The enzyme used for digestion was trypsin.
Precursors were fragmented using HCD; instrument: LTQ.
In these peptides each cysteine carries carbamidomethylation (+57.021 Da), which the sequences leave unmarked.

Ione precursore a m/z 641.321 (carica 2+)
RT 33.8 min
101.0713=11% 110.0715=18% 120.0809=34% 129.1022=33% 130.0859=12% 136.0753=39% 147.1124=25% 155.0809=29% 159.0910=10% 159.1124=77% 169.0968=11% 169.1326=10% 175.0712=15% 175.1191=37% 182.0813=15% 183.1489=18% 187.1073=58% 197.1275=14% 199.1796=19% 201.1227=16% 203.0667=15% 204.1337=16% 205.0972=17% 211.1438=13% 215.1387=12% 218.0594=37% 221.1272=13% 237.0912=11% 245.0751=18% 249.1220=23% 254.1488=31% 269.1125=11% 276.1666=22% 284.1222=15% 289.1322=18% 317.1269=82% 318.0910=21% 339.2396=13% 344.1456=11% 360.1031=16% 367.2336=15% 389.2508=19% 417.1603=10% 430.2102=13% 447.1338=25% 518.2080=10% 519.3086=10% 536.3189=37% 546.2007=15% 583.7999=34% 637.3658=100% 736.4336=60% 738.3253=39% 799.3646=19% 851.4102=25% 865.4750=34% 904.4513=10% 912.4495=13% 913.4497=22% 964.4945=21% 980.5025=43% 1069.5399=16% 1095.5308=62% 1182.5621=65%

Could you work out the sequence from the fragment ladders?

Neutral precursor mass: 1280.627 Da, from m/z 641.321 at charge 2+.

y series, C-terminal residue first, counted from water plus a proton (19.018):
y1 175.1191: +156.1013 = R
y2 276.1666: +101.0475 = T
y3 389.2508: +113.0842 = L/I
y4 536.3189: +147.0681 = F
y5 637.3658: +101.0469 = T
y6 736.4336: +99.0678 = V
y7 865.4750: +129.0414 = E
y8 980.5025: +115.0275 = D
y9 1095.5308: +115.0283 = D
y10 1182.5621: +87.0313 = S
MH+ minus the last y ion: 99.07 = V

The b ions, taken from the N-terminus, build up from a proton (1.007):
b2 187.1073: +186.1000 = a gap, perhaps S + V
b4 417.1603: +230.0530 = a mass that would fit D + D
b5 546.2007: +129.0404 = E

This spectrum was matched to VSDDEVTFLTR, which has a computed mass of 1280.625 Da. The ladders do not distinguish L from I.

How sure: 0.99
Peak identities: 175.1191 [y_1]; 276.1666 [y_2]; 389.2508 [y_3]; 536.3189 [y_4]; 637.3658 [y_5]; 736.4336 [y_6]; 865.4750 [y_7]; 980.5025 [y_8]; 1095.5308 [y_9]; 1182.5621 [y_10]; 187.1073 [b_2]; 417.1603 [b_4]; 546.2007 [b_5]; 169.0968 [b_2-H2O]; 284.1222 [b_3-H2O]; 159.1124 [a_2]; 518.2080 [a_5]; 175.0712 [int. SD-CO]; 197.1275 [int. LT-H2O]; 201.1227 [int. VT]; 203.0667 [int. SD]; 215.1387 [int. LT]; 221.1272 [int. TF-CO]; 245.0751 [int. DE]; 249.1220 [int. TF]; 318.0910 [int. SDD]; 344.1456 [int. DEV]; 360.1031 [int. DDE]; 447.1338 [int. SDDE]; 120.0809 [immonium F]